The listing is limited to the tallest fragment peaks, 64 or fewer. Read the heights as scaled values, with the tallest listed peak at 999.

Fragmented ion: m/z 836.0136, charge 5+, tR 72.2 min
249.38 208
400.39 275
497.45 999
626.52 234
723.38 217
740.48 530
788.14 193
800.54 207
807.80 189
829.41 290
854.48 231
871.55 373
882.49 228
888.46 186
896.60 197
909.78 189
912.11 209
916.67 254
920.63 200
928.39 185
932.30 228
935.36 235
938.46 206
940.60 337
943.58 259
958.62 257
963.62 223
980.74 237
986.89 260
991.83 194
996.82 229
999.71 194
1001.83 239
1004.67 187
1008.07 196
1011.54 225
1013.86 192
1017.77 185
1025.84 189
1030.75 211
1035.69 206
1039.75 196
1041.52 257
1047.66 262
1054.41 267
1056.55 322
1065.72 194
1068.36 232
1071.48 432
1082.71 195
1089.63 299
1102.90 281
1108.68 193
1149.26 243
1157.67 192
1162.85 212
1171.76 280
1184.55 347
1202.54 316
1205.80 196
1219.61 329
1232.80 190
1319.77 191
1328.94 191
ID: EGNDLYHEMIESGVINLKDTTSKVALVYGQMNEPPGAR (confidence 0.90)
Monoisotopic mass: 4175.0303 Da
Error: +0.3 ppm
Matched intensity: 44%
Backbone bonds with an ion: 13 of 37
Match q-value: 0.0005
Source protein: ATP synthase subunit beta (ATP5F1B, A0A6J0SV67)
Residues whose order the peaks leave open: E1-H7, E11-V14, I15-V27, P35-R38
Assignments: 249.38 = y5++ | 400.39 = y4 | 497.45 = y5 | 626.52 = y6 | 723.38 = y7-NH3 | 740.48 = y7 | 788.14 = b14++ | 829.41 = b7 | 854.48 = y8-NH3 | 871.55 = y8 | 940.60 = b8-H2O | 958.62 = b8 | 999.71 = y9 | 1056.55 = y10 | 1071.48 = b9-H2O | 1089.63 = b9 | 1102.90 = b30+++ | 1171.76 = b21-H2O++ | 1184.55 = b32+++ or b10-H2O | 1202.54 = b10 | 1219.61 = y11 | 1328.94 = b24-H2O++ or b37-H2O+++

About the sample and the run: The sample under study is from Pogona vitticeps. The digestion used trypsin. Acquired on Orbitrap Fusion Lumos. Low-resolution MS/MS; allow 0.5 m/z on fragment masses.